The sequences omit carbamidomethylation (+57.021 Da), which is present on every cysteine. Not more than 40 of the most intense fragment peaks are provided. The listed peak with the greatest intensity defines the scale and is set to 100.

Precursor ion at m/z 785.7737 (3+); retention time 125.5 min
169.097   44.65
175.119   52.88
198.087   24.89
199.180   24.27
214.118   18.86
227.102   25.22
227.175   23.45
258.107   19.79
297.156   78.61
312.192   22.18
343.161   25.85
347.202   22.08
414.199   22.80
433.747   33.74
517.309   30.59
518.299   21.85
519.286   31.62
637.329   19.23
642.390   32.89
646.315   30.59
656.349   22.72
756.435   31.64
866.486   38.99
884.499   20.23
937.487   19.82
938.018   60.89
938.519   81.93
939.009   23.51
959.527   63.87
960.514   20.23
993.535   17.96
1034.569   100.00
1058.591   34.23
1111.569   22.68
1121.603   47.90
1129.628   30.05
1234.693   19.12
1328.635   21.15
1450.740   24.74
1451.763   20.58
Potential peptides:
1. LAPAQPLTITDLSPAPLHGSSLR: 90%
Modified residues: none
Calculated mass: 2354.2958 Da
Matched intensity: 53%
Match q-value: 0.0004
Precursor neutral mass: 2354.299 Da
Order not fixed by the main ion series: L1-Q5, P6-I9, T10-D11, P14-A15, P16-L17, G19-L22
Marked peaks: 169.097 is int(AP), 175.119 is y1, 297.156 is int(PAQ), 312.192 is int(PLT), 433.747 is y8++, 519.286 is y5, 656.349 is y6, 866.486 is y8, 938.018 is y18++, 938.519 is b19-H2O++, 939.009 is b19-NH3++, 993.535 is y19-NH3++, 1034.569 is y10, 1121.603 is b11, 1234.693 is b12, 1450.740 is y14

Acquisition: organism=Arabidopsis thaliana. The protease here was trypsin.